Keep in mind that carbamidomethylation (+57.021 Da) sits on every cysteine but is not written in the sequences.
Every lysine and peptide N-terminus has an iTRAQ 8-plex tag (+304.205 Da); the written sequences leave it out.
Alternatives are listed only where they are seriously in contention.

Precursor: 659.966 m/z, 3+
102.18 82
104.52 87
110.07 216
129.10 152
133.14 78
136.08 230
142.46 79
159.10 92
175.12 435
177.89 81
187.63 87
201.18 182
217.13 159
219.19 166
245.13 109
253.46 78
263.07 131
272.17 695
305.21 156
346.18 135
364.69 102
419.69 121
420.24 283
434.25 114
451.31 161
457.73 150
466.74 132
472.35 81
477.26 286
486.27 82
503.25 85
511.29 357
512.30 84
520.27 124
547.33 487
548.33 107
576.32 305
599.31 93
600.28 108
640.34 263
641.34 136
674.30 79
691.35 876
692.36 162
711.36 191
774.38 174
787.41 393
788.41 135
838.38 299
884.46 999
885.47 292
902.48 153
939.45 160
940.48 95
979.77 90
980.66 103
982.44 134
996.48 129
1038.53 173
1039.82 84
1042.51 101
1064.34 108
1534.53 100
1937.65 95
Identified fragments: 175.12 (y1) | 272.17 (y2) | 547.33 (y4) | 520.27 (y8²⁺) | 600.28 (y9²⁺) | 253.46 (b2²⁺) | 939.45 (b6) | 511.29 (y8-H2O²⁺) | 576.32 (b3-NH3) | 902.48 (y7 or b13²⁺) | 110.07 (H immonium) | 548.33 (y4 iso1) | 940.48 (b6 iso1)
Candidate peptides:
- NSSSVCHEIP[Oxidation]DCPR (85%)
Modifications: oxidation on P10
Molecular formula: C72[13C]7H128N25[15N]O29S2
Calculated mass: 1976.8987 Da
Share of listed intensity explained: 27%
Bonds covered: 6 of 13
Observed mass: 1976.876 Da
Order not shown by the fragments: N1-S2, S3-V5, H7-P10, D11-C12

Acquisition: Organism of origin: Phaeodactylum tricornutum. Trypsin digestion, iTRAQ 8-plex labelling, fractionation, IMAC phosphopeptide enrichment for phospho runs, LC-MS/MS on LTQ Orbitrap Velos or Velos Pro. Sample conditions: material: cells; fraction: fraction 2. Tandem mass spectra were obtained on LTQ Orbitrap Velos. MS2 resolution: low (0.5 m/z tolerance).